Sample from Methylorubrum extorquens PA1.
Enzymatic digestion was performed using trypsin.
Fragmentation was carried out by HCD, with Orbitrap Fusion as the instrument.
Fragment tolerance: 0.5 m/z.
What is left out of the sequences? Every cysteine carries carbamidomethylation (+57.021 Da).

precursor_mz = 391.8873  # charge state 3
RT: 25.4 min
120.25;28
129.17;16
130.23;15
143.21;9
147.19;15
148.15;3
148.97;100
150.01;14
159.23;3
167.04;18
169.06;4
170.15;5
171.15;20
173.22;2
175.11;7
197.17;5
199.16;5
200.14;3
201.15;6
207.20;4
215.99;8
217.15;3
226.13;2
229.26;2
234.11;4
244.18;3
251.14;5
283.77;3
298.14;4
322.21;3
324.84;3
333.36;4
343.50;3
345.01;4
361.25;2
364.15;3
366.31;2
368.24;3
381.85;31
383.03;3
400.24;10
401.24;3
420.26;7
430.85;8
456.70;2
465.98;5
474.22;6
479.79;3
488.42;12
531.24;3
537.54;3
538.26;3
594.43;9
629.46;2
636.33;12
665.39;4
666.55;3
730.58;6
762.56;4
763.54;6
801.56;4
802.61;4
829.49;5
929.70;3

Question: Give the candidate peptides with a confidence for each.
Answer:
* AGLGIPAGHPQR: 0.95

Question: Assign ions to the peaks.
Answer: 129.17 [b2+]; 175.11 [y1+]; 333.36 [y6++]; 381.85 [y7++]; 400.24 [y3+]; 401.24 [y3+ isotope]; 594.43 [y5+]; 665.39 [y6+]; 762.56 [y7+]

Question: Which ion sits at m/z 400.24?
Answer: m/z 400.24 is due to y3+, that is, the last 3 residues (PQR), charge 1+.

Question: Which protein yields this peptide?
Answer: Glutathione S-transferase family protein (KEC54_14670, A0AAX3W8U4), residues 82 to 93.